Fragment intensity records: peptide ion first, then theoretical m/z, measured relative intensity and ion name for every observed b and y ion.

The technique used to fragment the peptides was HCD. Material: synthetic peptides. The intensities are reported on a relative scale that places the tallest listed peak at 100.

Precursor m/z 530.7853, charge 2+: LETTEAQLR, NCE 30
175.119 4 y(1)
243.134 39 b(2)
288.203 4 y(2)
344.182 4 b(3)
359.198 2 y(6) 2+
409.722 2 y(7) 2+
416.262 6 y(3)
445.229 1 b(4)
487.299 24 y(4)
616.341 25 y(5)
717.389 29 y(6)
818.437 100 y(7)
947.479 15 y(8)

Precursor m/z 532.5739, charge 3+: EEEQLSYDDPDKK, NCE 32
138.108 2 y(2) 2+
147.113 19 y(1)
244.147 22 y(4) 2+
259.092 10 b(2)
275.208 60 y(2)
301.661 9 y(5) 2+
359.174 7 y(6) 2+
390.235 5 y(3)
440.706 35 y(7) 2+
484.222 81 y(8) 2+
487.287 100 y(4)
516.194 7 b(4)
540.764 41 y(9) 2+
602.314 31 y(5)
604.793 6 y(10) 2+
629.278 5 b(5)
669.315 8 y(11) 2+
716.310 4 b(6)
717.341 56 y(6)
880.405 32 y(7)
967.437 39 y(8)
1080.521 9 y(9)

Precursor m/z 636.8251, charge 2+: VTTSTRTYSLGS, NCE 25
106.050 13 y(1)
163.071 47 y(2)
201.123 69 b(2)
276.155 17 y(3)
302.171 1 b(3)
363.187 13 y(4)
389.203 3 b(4)
455.735 4 b(8) 2+
486.243 1 y(9) 2+
490.251 20 b(5)
499.251 14 b(9) 2+
526.251 6 y(5)
536.767 16 y(10) 2+
555.793 12 b(10) 2+
584.304 20 b(11) 2+
587.291 9 y(11) 2+
627.298 5 y(6)
646.352 10 b(6)
747.400 8 b(7)
783.400 10 y(7)
884.447 20 y(8)
910.463 42 b(8)
971.479 37 y(9)
997.495 62 b(9)
1072.527 100 y(10)
1110.579 52 b(10)
1167.600 8 b(11)
1173.575 20 y(11)

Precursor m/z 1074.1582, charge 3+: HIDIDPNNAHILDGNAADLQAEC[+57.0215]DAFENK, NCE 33
147.113 7 y(1)
240.134 21 b(4) 2+
251.150 100 b(2)
261.156 32 y(2)
366.177 37 b(3)
390.198 18 y(3)
403.196 2 b(7) 2+
460.217 12 b(8) 2+
479.261 22 b(4)
495.736 6 b(9) 2+
537.267 26 y(4)
564.265 67 b(10) 2+
594.288 93 b(5)
608.304 29 y(5)
620.807 19 b(11) 2+
677.349 9 b(12) 2+
691.341 2 b(6)
723.331 11 y(6)
734.863 13 b(13) 2+
805.384 5 b(7)
820.395 16 b(15) 2+
855.913 13 b(16) 2+
883.361 19 y(7)
891.432 8 b(17) 2+
919.427 7 b(8)
948.945 25 b(18) 2+
990.464 56 b(9)
1005.487 8 b(19) 2+
1012.404 14 y(8)
1047.476 5 y(19) 2+
1069.517 4 b(20) 2+
1083.441 29 y(9)
1105.035 3 b(21) 2+
1116.005 2 y(20) 2+
1127.523 9 b(10)
1169.557 2 b(22) 2+
1211.500 9 y(10)
1240.607 6 b(11)
1314.093 9 y(24) 2+
1324.584 14 y(11)
1342.604 2 b(25) 2+
1353.691 2 b(12)
1439.611 11 y(12)
1468.718 4 b(13)
1510.648 10 y(13)
1581.685 4 y(14)
1695.728 2 y(15)
1752.749 7 y(16)
1867.776 4 y(17)
1980.860 3 y(18)

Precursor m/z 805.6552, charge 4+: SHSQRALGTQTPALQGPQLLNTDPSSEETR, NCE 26
175.119 2 y(1)
225.098 6 b(2)
276.167 3 y(2)
403.188 13 y(7) 2+
405.209 2 y(3)
469.744 1 b(9) 2+
526.278 1 b(15) 3+
533.773 7 b(10) 2+
545.285 6 b(16) 3+
568.247 1 y(10) 2+
577.636 2 b(17) 3+
584.297 24 b(11) 2+
620.322 8 b(18) 3+
621.284 2 y(5)
624.789 1 y(11) 2+
632.823 1 b(12) 2+
658.017 17 b(19) 3+
667.327 1 b(6)
668.342 17 b(13) 2+
695.711 1 b(20) 3+
708.316 3 y(6)
724.884 16 b(14) 2+
767.408 3 b(22) 3+
780.411 6 b(7)
788.913 31 b(15) 2+
793.886 3 y(14) 2+
805.369 100 y(7)
817.424 26 b(16) 2+
822.397 3 y(15) 2+
837.433 1 b(8)
920.396 13 y(8)
929.980 26 b(18) 2+
938.480 2 b(9)
986.522 13 b(19) 2+
1021.443 11 y(9)
1043.064 6 b(20) 2+
1066.539 2 b(10)
1100.085 2 b(21) 2+
1135.486 20 y(10)
1167.587 5 b(11)
1208.122 2 b(23) 2+
1248.570 8 y(11)
1361.654 1 y(12)
1448.760 1 b(14)

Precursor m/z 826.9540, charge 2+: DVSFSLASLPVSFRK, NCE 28
147.113 22 y(1)
215.103 13 b(2)
302.135 13 b(3)
536.235 7 b(5)
537.314 12 y(4)
602.856 6 y(11) 2+
649.319 7 b(6)
676.390 10 y(12) 2+
719.906 26 y(13) 2+
733.436 100 y(6)
769.440 17 y(14) 2+
807.388 8 b(8)
846.520 28 y(7)
920.472 7 b(9)
933.552 53 y(8)
1004.589 41 y(9)
1117.673 10 y(10)
1204.705 21 y(11)

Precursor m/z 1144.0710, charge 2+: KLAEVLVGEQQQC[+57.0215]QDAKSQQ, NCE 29
147.076 8 y(1)
242.186 9 b(2)
313.223 12 b(3)
362.167 7 y(3)
442.266 20 b(4)
490.262 43 y(4)
541.334 53 b(5)
561.299 43 y(5)
654.419 68 b(6)
676.326 16 y(6)
753.487 100 b(7)
804.385 7 y(7)
810.508 11 b(8)
939.551 25 b(9)
963.491 9 b(17) 2+
964.415 27 y(8)
1007.007 19 b(18) 2+
1067.609 16 b(10)
1071.036 37 b(19) 2+
1080.024 5 y(19) 2+
1092.474 17 y(9)
1195.668 15 b(11)
1220.532 10 y(10)
1323.727 9 b(12)
1348.591 8 y(11)
1477.634 7 y(12)
1534.655 26 y(13)